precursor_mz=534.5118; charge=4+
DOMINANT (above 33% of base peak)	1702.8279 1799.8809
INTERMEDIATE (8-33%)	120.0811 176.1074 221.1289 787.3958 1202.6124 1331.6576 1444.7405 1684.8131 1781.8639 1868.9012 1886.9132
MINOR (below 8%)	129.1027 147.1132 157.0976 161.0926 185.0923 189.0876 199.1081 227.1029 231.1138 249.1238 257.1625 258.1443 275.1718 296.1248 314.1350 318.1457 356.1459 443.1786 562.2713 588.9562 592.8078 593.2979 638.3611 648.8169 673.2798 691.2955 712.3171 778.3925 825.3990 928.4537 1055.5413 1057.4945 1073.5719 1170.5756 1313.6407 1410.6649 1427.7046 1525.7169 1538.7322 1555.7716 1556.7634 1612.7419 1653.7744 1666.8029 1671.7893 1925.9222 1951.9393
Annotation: 120.0811 imm F, 129.1027 y1-H2O, 147.1132 y1, 157.0976 int(SP-CO), 161.0926 int(TS-CO), 185.0923 int(SP), 189.0876 int(TS), 199.1081 int(PE-CO), 221.1289 a2, 227.1029 int(PE), 231.1138 b2-H2O, 249.1238 b2, 257.1625 y2-H2O, 258.1443 y2-NH3, 275.1718 y2, 296.1248 int(SPE-H2O), 314.1350 int(SPE), 318.1457 b3-H2O, 356.1459 int(PEE), 443.1786 int(SPEE), 592.8078 y9-H2O²⁺, 593.2979 y9-NH3²⁺, 673.2798 b6-H2O, 691.2955 b6, 778.3925 y12-H2O²⁺, 787.3958 y12²⁺, 1073.5719 y8, 1202.6124 y9, 1313.6407 y10-H2O, 1331.6576 y10, 1427.7046 y11-NH3, 1444.7405 y11, 1555.7716 y12-H2O, 1556.7634 y12-NH3, 1684.8131 y13-H2O, 1702.8279 y13, 1781.8639 y14-H2O, 1799.8809 y14, 1868.9012 y15-H2O, 1886.9132 y15
Candidate: FTSPEELEEQRKQEEQK
Certainty: 99%
Modifications: none
Chemical formula: C90H143N25O35
Precursor error: +0.1 ppm
Matched intensity: 88%
Measured neutral mass: 2134.018 Da
Stretches of unproven order: F1-T2, Q10-E15

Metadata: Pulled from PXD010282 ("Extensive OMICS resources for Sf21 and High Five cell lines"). The study covers Spodoptera frugiperda and Trichoplusia ni. The sample: strain: High Five; material: cells; extract: tryptic peptides, high pH reversed-phase prefractionated; method: MaxQuant Andromeda peak list, HCD FTMS. The proteins were cleaved with trypsin. Charge deconvolution was applied to those fragments whose charge was readable.